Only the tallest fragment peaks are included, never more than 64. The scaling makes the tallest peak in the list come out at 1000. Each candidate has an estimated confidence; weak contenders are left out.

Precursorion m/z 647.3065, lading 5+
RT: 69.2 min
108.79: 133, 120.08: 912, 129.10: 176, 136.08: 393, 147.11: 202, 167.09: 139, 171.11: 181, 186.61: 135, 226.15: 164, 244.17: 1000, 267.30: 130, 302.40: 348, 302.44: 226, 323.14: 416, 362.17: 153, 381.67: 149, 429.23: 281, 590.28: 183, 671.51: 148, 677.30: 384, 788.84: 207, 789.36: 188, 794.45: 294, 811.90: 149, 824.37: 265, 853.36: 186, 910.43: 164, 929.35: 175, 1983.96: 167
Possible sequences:
  H[+57.0215]QPQEFPTYVEPTNDEIC[+57.0215]EAFRKDPK, outside chance, 25%
  [+57.0215]-HQPQEFPTYVEPTNDEIC[+57.0215]EAFRKDPK, outside chance, 10%
  other, favoured, 65%
Positional isomers that this scan does not fully resolve.
Ion assignments (first sequence):
108.79: 133 "none", 120.08: 912 "immonium F", 129.10: 176 "y1-H2O", 136.08: 393 "immonium Y", 147.11: 202 "y1", 167.09: 139 "a1", 171.11: 181 "none", 186.61: 135 "none", 226.15: 164 "y2-H2O", 244.17: 1000 "y2", 267.30: 130 "none", 302.40: 348 "none", 302.44: 226 "none", 323.14: 416 "b2", 362.17: 153 "internal PTY", 381.67: 149 "none", 429.23: 281 "none", 590.28: 183 "none", 671.51: 148 "none", 677.30: 384 "b5", 788.84: 207 "none", 789.36: 188 "none", 794.45: 294 "none", 811.90: 149 "none", 824.37: 265 "b6", 853.36: 186 "none", 910.43: 164 "y15++", 929.35: 175 "none", 1983.96: 167 "none"

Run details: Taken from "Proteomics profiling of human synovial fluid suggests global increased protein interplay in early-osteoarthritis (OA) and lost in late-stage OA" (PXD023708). Sample: Homo sapiens. Experimental condition: material: synovial fluid; clinical group: knee osteoarthritis. Enzyme used for proteolysis: trypsin. The fragmentation method was HCD, and the measurements were made on Q Exactive HF-X.